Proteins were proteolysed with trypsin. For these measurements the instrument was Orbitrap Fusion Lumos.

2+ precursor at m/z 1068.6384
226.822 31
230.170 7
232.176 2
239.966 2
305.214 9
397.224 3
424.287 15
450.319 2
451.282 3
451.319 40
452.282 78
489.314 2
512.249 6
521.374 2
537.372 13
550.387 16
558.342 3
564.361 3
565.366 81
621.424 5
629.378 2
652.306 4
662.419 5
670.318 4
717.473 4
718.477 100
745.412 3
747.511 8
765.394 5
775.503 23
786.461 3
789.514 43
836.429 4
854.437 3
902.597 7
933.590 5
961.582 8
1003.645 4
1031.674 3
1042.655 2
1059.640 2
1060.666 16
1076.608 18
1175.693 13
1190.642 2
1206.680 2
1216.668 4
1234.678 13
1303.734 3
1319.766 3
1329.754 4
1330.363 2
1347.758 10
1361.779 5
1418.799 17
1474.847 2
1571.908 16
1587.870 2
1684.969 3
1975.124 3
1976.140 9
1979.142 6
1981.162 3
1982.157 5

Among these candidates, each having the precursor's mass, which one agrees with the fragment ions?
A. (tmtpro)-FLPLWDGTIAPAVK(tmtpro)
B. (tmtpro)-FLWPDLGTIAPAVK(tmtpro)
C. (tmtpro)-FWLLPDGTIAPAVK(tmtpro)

Candidate A. Tally of matched b and y ions: 22 for A, 17 for B and 16 for C.

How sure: 99%
Peak labels: 305.214 is cleaved tag, 397.224 is internal-PLW, 424.287 is a1, 451.319 is y1, 452.282 is b1, 512.249 is internal-PLWD, 537.372 is a2, 550.387 is y2, 565.366 is b2, 621.424 is y3, 662.419 is b3, 670.318 is internal-PLWDGT, 718.477 is y4, 747.511 is a4, 775.503 is b4, 786.461 is y12++, 789.514 is y5, 902.597 is y6, 933.590 is a5, 961.582 is b5, 1003.645 is y7, 1042.655 is y8-H2O, 1059.640 is precursor-H2O++, 1060.666 is y8, 1076.608 is b6, 1175.693 is y9, 1206.680 is a8, 1216.668 is b8-H2O, 1234.678 is b8, 1319.766 is a9, 1329.754 is b9-H2O, 1347.758 is b9, 1361.779 is y10, 1418.799 is b10, 1474.847 is y11, 1571.908 is y12